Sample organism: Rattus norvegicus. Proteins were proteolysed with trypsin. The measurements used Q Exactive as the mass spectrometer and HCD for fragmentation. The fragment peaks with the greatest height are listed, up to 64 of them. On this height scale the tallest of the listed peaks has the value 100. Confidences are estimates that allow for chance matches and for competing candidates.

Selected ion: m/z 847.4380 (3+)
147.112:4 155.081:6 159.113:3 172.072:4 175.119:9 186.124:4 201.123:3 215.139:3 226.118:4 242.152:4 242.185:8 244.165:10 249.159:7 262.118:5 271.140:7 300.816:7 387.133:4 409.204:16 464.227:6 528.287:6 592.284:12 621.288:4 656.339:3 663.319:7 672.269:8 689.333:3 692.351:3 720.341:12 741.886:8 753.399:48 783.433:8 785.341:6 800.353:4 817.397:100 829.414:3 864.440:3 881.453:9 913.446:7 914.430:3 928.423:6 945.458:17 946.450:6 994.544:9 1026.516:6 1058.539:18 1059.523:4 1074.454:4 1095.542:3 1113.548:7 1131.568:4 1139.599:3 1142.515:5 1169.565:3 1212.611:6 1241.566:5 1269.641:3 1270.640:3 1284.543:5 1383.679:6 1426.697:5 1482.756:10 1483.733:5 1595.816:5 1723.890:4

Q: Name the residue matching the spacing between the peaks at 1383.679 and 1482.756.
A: Gap 99.077: valine (V), residue mass 99.068.

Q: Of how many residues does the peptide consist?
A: 25 residues in total.

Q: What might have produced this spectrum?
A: LKPEC[Carbamidomethyl]LGDISVGNVLQPGAGAAM[Oxidation]AR
Match confidence: 99%

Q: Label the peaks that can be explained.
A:
mz,ion
155.081,internal PG
172.072,internal GN
175.119,y1
201.123,internal IS
226.118,internal QP
242.185,b2
271.140,internal VGN
387.133,internal PEC[Carbamidomethyl]
409.204,y9(2+)
464.227,y4
528.287,y6-CH4SO
592.284,y6
656.339,y14-NH3(2+)
663.319,y7
692.351,b13(2+)
720.341,y8
741.886,b14(2+)
753.399,y9-CH4SO
817.397,y9
881.453,y10-CH4SO
913.446,b8
928.423,y10-NH3
945.458,y10
994.544,y11-CH4SO
1026.516,b9
1058.539,y11
1095.542,b10-H2O
1113.548,b10
1212.611,b11
1269.641,b12
1270.640,p(2+)
1383.679,b13
1482.756,b14
1595.816,b15
1723.890,b16

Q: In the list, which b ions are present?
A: b2, b8, b9, b10, b11, b12, b13, b14, b15 and b16.